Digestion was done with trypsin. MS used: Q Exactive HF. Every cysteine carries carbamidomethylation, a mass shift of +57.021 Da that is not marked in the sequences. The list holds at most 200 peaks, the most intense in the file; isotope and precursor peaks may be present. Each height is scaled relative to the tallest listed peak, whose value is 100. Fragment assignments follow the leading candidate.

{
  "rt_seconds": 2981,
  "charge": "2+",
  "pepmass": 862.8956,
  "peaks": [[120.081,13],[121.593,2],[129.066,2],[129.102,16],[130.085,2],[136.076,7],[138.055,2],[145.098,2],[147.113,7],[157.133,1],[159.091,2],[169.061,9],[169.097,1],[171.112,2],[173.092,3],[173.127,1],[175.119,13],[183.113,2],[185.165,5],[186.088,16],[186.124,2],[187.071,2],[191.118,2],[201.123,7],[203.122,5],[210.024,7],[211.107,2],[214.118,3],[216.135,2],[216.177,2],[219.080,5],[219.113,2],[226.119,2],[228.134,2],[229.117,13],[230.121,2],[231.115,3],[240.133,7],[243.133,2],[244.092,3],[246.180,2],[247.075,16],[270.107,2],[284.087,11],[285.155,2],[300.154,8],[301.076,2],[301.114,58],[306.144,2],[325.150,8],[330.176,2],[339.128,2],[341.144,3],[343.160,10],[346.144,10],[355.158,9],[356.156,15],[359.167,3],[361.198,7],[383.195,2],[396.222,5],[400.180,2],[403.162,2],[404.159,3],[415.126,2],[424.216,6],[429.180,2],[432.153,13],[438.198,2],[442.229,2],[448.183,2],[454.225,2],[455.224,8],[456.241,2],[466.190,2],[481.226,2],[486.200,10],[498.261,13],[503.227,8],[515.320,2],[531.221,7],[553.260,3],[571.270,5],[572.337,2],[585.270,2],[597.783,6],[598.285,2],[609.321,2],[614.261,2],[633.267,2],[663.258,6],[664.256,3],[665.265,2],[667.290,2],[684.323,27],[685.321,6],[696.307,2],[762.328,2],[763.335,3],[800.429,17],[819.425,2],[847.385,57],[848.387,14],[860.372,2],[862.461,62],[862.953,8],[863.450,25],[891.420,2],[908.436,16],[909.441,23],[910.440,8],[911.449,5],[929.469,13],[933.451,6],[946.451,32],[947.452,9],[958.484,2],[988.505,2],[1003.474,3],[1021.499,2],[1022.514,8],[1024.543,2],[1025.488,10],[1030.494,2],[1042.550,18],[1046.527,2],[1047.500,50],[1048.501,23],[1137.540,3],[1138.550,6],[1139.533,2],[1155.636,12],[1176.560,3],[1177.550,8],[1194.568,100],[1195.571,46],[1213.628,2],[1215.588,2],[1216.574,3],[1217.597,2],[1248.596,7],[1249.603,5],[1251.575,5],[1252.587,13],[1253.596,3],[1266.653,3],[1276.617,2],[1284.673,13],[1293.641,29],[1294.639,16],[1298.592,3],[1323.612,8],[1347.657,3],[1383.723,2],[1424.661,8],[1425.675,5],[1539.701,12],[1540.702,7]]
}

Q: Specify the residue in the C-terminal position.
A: Arginine, R.

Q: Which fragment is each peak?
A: y1 175.119; y2 361.198; y3 498.261; y5 684.323; y6 847.385; y7 946.451; y8 1047.500; y9 1194.568; y9++ 597.783; y10 1293.641; y11 1424.661; y12 1539.701; b2 186.088; b3 301.114; b4 432.153; b5 531.221; y3-NH3 481.226; y5-NH3 667.290; y9-H2O 1176.560; y9-NH3 1177.550; y10-NH3 1276.617; b2-NH3 169.061; b3-NH3 284.087; b4-NH3 415.126; a4 404.159; a5 503.227; TV-CO internal 173.127; TV-H2O internal 183.113; GE internal 187.071; TV internal 201.123; MV-CO internal 203.122; DM-CO internal 219.080; MV internal 231.115; QD internal 244.092; DM internal 247.075; DMV internal 346.144; immonium F 120.081; immonium Y 136.076; immonium W 159.091; y9++ M+1 598.285; y5 M+1 685.321; y6 M+1 848.387; y7 M+1 947.452; y8 M+1 1048.501; y9 M+1 1195.571; y10 M+1 1294.639; y11 M+1 1425.675; y12 M+1 1540.702

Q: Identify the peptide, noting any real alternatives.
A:
#1 GQDMVFTVYGEHWR, confident

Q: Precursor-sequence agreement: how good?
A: The theoretical value, m/z 862.8961, yields a relative error of -0.6 ppm.

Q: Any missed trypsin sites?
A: It has none.

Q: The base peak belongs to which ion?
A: The ion observed at m/z 1194.568 is y9. It represents the last 9 residues (FTVYGEHWR), charge 1+.